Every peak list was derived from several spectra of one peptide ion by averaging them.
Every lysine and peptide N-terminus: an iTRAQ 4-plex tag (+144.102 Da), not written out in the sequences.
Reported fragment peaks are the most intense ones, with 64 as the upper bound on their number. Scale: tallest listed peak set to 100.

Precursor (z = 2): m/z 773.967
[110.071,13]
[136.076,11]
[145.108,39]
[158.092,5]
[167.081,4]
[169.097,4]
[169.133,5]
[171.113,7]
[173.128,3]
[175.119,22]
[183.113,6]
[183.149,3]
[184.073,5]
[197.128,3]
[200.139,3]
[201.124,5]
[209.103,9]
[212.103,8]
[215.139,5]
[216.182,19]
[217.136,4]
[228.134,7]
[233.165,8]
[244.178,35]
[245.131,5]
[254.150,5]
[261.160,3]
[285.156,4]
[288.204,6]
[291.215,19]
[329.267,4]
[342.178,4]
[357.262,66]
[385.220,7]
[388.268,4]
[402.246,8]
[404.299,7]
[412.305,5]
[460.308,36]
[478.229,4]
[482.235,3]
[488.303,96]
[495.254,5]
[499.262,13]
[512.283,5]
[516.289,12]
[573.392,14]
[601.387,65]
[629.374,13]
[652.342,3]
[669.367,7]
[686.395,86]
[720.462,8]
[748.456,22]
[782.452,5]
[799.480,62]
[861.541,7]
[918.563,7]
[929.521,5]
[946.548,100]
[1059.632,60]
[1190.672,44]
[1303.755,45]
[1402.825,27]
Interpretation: VLMLFLGLNNIR (very high, 99%)
Share of listed intensity explained: 85%; Residues whose order the peaks leave open: none
Matched peaks: 145.108 -> whole tag; 158.092 -> y1-NH3; 171.113 -> int LG; 175.119 -> y1; 200.139 -> int LN-CO; 216.182 -> a1; 217.136 -> int LM-CO; 228.134 -> int LN; 233.165 -> int LF-CO; 244.178 -> b1; 245.131 -> int LM; 261.160 -> int LF; 285.156 -> int GLN; 288.204 -> y2; 329.267 -> a2; 342.178 -> int LNN; 357.262 -> b2; 385.220 -> y3-NH3; 402.246 -> y3; 460.308 -> a3; 488.303 -> b3; 499.262 -> y4-NH3; 516.289 -> y4; 573.392 -> a4; 601.387 -> b4; 629.374 -> y5; 669.367 -> y6-NH3; 686.395 -> y6; 720.462 -> a5; 748.456 -> b5; 782.452 -> y7-NH3; 799.480 -> y7; 861.541 -> b6; 918.563 -> b7; 929.521 -> y8-NH3; 946.548 -> y8; 1059.632 -> y9; 1190.672 -> y10; 1303.755 -> y11

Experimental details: Origin (species): Plasmodium falciparum. Fragmentation by HCD.